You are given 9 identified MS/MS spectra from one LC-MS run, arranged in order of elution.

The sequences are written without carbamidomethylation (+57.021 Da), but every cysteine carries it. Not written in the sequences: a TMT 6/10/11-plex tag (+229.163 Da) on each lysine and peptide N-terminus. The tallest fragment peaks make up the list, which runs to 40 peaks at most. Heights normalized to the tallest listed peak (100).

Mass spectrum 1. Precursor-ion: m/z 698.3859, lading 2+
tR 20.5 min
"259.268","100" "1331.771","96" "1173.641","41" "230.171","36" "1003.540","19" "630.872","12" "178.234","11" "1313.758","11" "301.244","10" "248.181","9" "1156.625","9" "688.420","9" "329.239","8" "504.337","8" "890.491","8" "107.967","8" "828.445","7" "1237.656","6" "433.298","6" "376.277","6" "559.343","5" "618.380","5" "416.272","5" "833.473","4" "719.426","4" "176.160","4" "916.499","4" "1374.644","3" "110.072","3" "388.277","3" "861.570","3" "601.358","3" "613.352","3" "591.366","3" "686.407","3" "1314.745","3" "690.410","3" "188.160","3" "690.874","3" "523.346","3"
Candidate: VSM(+15.99)NTNAGK (90%)
Intensity explained: 26%
Residues the ladder does not order: none
Explained peaks:
* 230.171 = intact tag
* 1003.540 = y8-64
* 301.244 = a1
* 329.239 = b1
* 504.337 = y3
* 828.445 = b6-64
* 433.298 = y2
* 376.277 = y1
* 618.380 = y4
* 416.272 = b2
* 833.473 = y6
* 719.426 = y5
* 388.277 = a2
* 601.358 = y4-17
* 613.352 = b4-64

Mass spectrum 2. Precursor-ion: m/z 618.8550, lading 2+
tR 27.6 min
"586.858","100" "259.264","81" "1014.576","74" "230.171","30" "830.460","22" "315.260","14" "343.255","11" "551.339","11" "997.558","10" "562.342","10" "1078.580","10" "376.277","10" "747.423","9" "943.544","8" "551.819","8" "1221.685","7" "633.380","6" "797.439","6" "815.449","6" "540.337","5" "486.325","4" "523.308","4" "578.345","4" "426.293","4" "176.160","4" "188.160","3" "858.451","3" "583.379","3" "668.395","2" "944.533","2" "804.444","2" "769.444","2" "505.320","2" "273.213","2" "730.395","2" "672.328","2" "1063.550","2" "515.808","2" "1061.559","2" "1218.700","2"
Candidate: LM(+15.99)NAGEK (90%)
Intensity explained: 48%
Residues the ladder does not order: none
Explained peaks:
* 586.858 = p-64^2
* 230.171 = intact tag
* 830.460 = y6-64
* 315.260 = a1
* 343.255 = b1
* 562.342 = y3
* 376.277 = y1
* 747.423 = y5
* 633.380 = y4
* 797.439 = b6-64
* 540.337 = b3-64
* 426.293 = b2-64
* 668.395 = b5-64
* 505.320 = y2
* 730.395 = y5-17

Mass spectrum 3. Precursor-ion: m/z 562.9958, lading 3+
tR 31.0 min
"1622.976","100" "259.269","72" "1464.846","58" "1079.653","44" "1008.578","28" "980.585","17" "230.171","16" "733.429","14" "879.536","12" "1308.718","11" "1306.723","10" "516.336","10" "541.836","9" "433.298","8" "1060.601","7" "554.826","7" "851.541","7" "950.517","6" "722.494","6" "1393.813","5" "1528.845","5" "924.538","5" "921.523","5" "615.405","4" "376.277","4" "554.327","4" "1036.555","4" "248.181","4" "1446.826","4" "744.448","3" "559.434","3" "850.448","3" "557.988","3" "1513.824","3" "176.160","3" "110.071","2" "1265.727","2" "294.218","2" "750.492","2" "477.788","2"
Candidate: KYEEVM(+15.99)GK (90%)
Intensity explained: 25%
Residues the ladder does not order: none
Explained peaks:
* 1008.578 = b4
* 980.585 = a4
* 230.171 = intact tag
* 879.536 = b3
* 516.336 = y3-64
* 433.298 = y2
* 851.541 = a3
* 722.494 = a2
* 615.405 = y4-64
* 376.277 = y1
* 554.327 = b5^2
* 1036.555 = y7-64
* 744.448 = y5-64
* 559.434 = a1
* 294.218 = b1^2
* 750.492 = b2

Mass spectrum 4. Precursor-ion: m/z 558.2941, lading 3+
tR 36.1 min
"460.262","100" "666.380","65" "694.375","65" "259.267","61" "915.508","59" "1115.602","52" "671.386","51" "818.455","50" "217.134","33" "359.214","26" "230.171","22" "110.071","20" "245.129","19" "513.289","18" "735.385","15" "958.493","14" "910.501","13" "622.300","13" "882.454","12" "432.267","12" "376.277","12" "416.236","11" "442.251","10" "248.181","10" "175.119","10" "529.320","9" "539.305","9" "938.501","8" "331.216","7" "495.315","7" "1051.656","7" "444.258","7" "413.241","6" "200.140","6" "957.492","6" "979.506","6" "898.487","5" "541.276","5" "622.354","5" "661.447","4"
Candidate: ETPHPFINSM(+15.99)VR (99%)
Intensity explained: 68%
Residues the ladder does not order: P3-H4, N8-V11
Explained peaks:
* 460.262 = b2
* 666.380 = a4
* 694.375 = b4
* 915.508 = y8-64
* 671.386 = y6-64
* 818.455 = y7-64
* 359.214 = b1
* 230.171 = intact tag
* 110.071 = imm. H
* 735.385 = y6
* 910.501 = a6
* 622.300 = y5
* 882.454 = y7
* 432.267 = a2
* 442.251 = b2-18
* 175.119 = y1
* 529.320 = a3
* 539.305 = b3-18
* 938.501 = b6
* 331.216 = a1
* 444.258 = y4-64
* 979.506 = y8

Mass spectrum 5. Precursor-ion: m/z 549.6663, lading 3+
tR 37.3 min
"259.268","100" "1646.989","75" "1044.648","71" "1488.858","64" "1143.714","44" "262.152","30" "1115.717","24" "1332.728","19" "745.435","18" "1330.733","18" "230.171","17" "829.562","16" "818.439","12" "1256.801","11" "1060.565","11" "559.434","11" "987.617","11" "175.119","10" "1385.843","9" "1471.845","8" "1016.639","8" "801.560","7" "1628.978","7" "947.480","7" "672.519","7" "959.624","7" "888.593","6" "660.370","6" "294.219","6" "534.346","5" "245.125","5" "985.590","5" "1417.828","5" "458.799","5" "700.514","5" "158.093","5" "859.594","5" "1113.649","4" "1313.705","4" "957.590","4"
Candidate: KLESAGVIESR (99%)
Intensity explained: 58%
Residues the ladder does not order: none
Explained peaks:
* 1646.989 = p
* 1044.648 = b6
* 1143.714 = b7
* 262.152 = y2
* 1115.717 = a7
* 230.171 = intact tag
* 829.562 = b3
* 818.439 = y8
* 1256.801 = b8
* 1060.565 = y10
* 559.434 = a1
* 987.617 = b5
* 175.119 = y1
* 1385.843 = b9
* 801.560 = a3
* 947.480 = y9
* 672.519 = a2
* 660.370 = y6
* 294.219 = b1^2
* 245.125 = y2-17
* 458.799 = b4^2
* 700.514 = b2
* 158.093 = y1-17

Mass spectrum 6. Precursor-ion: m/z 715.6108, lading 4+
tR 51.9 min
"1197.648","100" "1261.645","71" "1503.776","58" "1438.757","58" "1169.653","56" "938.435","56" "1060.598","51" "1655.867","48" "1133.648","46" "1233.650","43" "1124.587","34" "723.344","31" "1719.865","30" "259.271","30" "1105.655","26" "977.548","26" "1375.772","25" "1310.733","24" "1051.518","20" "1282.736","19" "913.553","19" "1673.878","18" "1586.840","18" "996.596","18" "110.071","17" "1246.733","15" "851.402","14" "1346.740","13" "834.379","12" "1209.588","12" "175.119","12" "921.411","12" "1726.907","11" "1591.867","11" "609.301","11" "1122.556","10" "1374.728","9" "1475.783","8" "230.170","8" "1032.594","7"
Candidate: M(+15.99)KNEM(+15.99)HLEFSALSQNESFAR (99%)
Intensity explained: 62%
Residues the ladder does not order: M1-E4, E16-A19
Explained peaks:
* 1197.648 = b6-64
* 1261.645 = b6
* 1503.776 = b8
* 938.435 = y8
* 1233.650 = a6
* 1124.587 = b5
* 723.344 = y6
* 1719.865 = b10-18
* 977.548 = b4
* 1310.733 = b7-64
* 1051.518 = y9
* 913.553 = b4-64
* 1673.878 = b10-64
* 1586.840 = b9-64
* 110.071 = imm. H
* 851.402 = y7
* 1346.740 = a7
* 834.379 = y7-17
* 1209.588 = y11
* 175.119 = y1
* 921.411 = y8-17
* 609.301 = y5
* 1122.556 = y10
* 1374.728 = b7
* 1475.783 = a8
* 230.170 = intact tag

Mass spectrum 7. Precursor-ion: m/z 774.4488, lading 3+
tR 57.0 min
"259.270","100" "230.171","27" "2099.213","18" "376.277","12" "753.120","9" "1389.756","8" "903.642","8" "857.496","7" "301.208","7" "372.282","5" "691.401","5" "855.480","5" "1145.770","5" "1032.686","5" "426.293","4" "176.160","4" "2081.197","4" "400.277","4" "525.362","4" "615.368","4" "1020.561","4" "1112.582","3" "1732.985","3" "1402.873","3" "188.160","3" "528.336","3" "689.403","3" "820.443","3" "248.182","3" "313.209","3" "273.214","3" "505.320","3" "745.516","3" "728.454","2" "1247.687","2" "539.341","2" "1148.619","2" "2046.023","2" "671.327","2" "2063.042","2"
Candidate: M(+15.99)IVTNDQELEGLKK (90%)
Intensity explained: 30%
Residues the ladder does not order: M1-V3, T4-D6, Q7-E8, G11-K13
Explained peaks:
* 230.171 = intact tag
* 376.277 = y1
* 753.120 = p-64^3
* 903.642 = y4
* 855.480 = b6-64
* 1145.770 = y6
* 1032.686 = y5
* 426.293 = b2-64
* 525.362 = b3-64
* 1112.582 = b8-64
* 1732.985 = y11
* 1402.873 = y8

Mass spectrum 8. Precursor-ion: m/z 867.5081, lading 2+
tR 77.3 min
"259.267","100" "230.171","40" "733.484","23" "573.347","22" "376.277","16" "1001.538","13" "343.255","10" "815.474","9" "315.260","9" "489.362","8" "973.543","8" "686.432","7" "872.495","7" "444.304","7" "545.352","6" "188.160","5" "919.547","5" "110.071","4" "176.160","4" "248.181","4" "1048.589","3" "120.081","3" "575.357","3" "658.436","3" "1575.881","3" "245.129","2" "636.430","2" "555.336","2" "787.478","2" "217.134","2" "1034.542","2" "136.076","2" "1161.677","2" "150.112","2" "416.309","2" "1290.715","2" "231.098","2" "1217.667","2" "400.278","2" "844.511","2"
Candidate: LTEIEGEPFLK (99%)
Intensity explained: 62%
Residues the ladder does not order: none
Explained peaks:
* 230.171 = intact tag
* 733.484 = y4
* 573.347 = b3
* 376.277 = y1
* 1001.538 = b7
* 343.255 = b1
* 815.474 = b5
* 315.260 = a1
* 489.362 = y2
* 973.543 = a7
* 686.432 = b4
* 872.495 = b6
* 444.304 = b2
* 545.352 = a3
* 919.547 = y6
* 1048.589 = y7
* 120.081 = imm. F
* 658.436 = a4
* 245.129 = internal PF
* 636.430 = y3
* 555.336 = b3-18
* 787.478 = a5
* 217.134 = internal PF-28
* 1161.677 = y8
* 416.309 = a2
* 1290.715 = y9
* 231.098 = internal TE
* 844.511 = y5-18

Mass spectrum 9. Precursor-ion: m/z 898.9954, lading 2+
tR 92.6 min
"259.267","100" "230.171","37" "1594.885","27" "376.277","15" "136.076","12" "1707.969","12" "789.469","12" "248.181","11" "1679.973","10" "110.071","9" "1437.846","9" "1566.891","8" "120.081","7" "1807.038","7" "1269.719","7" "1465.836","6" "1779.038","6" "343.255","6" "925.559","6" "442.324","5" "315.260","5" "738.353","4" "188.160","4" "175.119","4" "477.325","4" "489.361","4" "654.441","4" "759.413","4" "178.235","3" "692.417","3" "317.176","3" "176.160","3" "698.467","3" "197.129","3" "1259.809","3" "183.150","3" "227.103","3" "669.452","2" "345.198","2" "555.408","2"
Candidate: DTYEWLEAALK (90%)
Intensity explained: 20%
Residues the ladder does not order: T2-E4, W5-A9
Explained peaks:
* 230.171 = intact tag
* 376.277 = y1
* 136.076 = imm. Y
* 738.353 = b4
* 489.361 = y2
* 345.198 = b1

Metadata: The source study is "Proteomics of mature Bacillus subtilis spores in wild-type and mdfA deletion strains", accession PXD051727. The sample was prepared from Bacillus subtilis PY79. Recorded for this sample: strain: PY79; material: mature spores; extract: high pH reversed-phase peptide fraction; fraction: 4. Proteolytic enzyme: trypsin. Source instrument: Orbitrap Fusion.